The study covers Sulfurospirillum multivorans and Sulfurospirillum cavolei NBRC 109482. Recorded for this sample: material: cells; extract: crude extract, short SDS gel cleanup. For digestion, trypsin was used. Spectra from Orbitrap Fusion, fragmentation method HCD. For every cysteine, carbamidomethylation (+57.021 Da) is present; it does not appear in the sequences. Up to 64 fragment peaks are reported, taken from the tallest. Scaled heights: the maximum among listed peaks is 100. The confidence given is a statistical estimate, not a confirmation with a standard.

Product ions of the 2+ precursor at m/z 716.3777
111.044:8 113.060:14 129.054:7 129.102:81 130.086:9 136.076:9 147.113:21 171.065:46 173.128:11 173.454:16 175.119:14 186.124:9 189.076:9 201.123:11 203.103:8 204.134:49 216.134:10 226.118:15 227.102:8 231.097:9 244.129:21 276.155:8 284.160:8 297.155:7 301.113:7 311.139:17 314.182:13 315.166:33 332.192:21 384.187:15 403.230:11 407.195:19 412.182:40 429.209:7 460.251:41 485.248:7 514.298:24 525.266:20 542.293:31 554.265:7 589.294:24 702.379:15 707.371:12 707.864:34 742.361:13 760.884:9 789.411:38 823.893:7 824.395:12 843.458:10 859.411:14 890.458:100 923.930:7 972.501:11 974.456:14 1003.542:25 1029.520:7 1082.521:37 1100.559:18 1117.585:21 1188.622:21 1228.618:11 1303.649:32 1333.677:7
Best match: KDANITSLEGAQGK
Assignment confidence: 99%
Modified residues: none
Calculated mass: 1430.7365 Da
Mass error: +3.0 ppm
Explained intensity: 72%
From protein: Methyl-accepting chemotaxis protein (SMUL_2178, A0AA86AMH6)
Neutral mass: 1430.741 Da
Residues whose order the peaks leave open: none
Labelled peaks: y9 at 890.458; y1-H2O at 129.102; y2 at 204.134; y5 at 460.251; b4-NH3 at 412.182; y8 at 789.411; parent-NH3^2 at 707.864; b3 at 315.166; y13 at 1303.649; b5 at 542.293; y10 at 1003.542; y6 at 589.294; a5 at 514.298; y11 at 1117.585; y12 at 1188.622; b2 at 244.129; y3 at 332.192; y1 at 147.113; b5-NH3 at 525.266; b11 at 1100.559; y7 at 702.379; b2-H2O at 226.118; y3-H2O at 314.182; parent-H2O^2 at 707.371; int(SL) at 201.123; y4 at 403.230; b9 at 972.501; b12 at 1228.618; int(SL-CO) at 173.128; a2 at 216.134; b8 at 843.458; y2-H2O at 186.124; y1-NH3 at 130.086; b2-NH3 at 227.102; b10 at 1029.520; int(DAN) at 301.113; b3-H2O at 297.155; b4 at 429.209